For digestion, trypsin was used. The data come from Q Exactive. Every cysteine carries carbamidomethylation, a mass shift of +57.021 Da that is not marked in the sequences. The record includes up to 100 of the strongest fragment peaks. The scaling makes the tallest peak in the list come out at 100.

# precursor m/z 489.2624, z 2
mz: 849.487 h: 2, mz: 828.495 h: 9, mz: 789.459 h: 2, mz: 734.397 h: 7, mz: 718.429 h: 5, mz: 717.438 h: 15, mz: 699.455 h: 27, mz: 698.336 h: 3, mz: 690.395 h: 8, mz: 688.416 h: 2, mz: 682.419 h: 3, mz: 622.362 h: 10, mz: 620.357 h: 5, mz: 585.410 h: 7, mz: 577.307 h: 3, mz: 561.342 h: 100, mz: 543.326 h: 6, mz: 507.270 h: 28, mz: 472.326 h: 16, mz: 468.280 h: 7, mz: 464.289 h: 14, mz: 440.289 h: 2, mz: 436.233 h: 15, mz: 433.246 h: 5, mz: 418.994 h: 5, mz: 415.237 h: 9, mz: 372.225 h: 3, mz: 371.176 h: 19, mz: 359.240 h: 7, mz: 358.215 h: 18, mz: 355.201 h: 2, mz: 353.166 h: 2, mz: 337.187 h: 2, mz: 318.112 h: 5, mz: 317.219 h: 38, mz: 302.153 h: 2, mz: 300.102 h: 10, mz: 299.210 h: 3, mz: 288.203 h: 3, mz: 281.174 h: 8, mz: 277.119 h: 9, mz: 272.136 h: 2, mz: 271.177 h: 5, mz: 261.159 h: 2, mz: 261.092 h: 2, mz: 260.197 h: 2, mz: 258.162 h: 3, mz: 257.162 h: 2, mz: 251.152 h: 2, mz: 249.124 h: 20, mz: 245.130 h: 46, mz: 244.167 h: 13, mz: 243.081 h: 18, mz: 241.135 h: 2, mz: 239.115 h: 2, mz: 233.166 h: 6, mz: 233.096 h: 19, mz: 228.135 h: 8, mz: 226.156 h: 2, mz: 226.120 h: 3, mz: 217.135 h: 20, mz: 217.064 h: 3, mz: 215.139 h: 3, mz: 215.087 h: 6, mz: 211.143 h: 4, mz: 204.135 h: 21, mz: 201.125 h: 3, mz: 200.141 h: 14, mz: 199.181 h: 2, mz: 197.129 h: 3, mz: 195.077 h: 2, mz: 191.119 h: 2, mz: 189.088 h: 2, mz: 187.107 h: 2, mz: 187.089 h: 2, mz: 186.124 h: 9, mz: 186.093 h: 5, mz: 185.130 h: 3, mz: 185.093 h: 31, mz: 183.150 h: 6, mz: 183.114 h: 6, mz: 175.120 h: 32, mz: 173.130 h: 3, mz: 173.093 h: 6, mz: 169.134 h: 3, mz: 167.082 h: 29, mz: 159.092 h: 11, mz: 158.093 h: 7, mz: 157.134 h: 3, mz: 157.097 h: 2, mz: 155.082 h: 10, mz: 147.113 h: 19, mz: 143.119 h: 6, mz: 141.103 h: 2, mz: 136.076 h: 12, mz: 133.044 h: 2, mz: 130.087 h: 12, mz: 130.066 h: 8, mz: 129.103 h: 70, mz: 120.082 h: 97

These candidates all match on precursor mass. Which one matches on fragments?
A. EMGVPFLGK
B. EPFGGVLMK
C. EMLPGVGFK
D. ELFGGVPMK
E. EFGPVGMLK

Answer: A

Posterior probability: 0.99
Identified fragments: 120.082 imm F, 129.103 y1-H2O, 130.087 y1-NH3, 147.113 y1, 186.124 y2-H2O, 187.107 y2-NH3, 204.135 y2, 233.096 a2, 243.081 b2-H2O, 261.092 b2, 281.174 y5^2, 299.210 y3-H2O, 300.102 b3-H2O, 317.219 y3, 318.112 b3, 358.215 internal-PFL, 415.237 internal-PFLG, 464.289 y4, 561.342 y5, 717.438 y7